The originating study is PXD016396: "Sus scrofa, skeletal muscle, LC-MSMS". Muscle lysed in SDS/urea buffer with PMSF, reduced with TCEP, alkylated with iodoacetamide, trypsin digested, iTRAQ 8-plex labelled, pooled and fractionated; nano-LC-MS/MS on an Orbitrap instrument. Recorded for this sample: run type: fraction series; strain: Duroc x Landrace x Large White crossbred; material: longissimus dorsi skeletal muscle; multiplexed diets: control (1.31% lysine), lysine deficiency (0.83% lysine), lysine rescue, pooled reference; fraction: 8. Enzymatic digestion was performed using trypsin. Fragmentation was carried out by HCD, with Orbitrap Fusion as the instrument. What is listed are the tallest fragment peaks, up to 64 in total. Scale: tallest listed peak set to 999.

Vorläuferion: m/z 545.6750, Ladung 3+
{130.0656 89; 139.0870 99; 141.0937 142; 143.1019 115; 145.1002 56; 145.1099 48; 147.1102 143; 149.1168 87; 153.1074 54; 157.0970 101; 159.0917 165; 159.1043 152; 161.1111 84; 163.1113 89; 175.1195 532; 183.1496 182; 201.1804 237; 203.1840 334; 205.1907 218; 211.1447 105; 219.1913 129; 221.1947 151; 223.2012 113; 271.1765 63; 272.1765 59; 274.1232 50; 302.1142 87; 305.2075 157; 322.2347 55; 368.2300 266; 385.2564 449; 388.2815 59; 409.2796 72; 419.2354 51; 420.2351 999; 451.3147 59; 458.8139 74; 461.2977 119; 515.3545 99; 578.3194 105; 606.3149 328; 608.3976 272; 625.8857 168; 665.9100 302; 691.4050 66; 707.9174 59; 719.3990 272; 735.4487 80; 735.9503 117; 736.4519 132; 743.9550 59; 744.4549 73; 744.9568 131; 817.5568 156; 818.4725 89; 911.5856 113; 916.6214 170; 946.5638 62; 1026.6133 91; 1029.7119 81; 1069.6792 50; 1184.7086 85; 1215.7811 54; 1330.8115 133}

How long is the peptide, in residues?
It contains 8 residues.

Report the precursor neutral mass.
1634.003 Da, which is the difference m/z − 1.00728 multiplied by 3.

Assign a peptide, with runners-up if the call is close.
[iTRAQ8plex]-DWLVK[iTRAQ8plex]PIR (0.99)

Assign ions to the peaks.
420.24: b1
175.12: y1
385.26: y3
606.31: b2
665.91: b6-17^2
719.40: b3
608.40: y7^2
368.23: y3-17
183.15: PI-28 internal
916.62: y5
625.89: b5^2
159.09: imm. W
817.56: y4
1330.81: b6-17
211.14: PI internal
578.32: a2
515.35: y6^2
818.47: b4
1029.71: y6
458.81: y5^2
409.28: y4^2
691.41: a3
271.18: y2-17
1215.78: y7

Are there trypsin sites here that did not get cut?
No missed sites.

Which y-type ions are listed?
y1, y3, y4, y5, y6 and y7.

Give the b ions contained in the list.
b1, b2, b3, b4 and b5.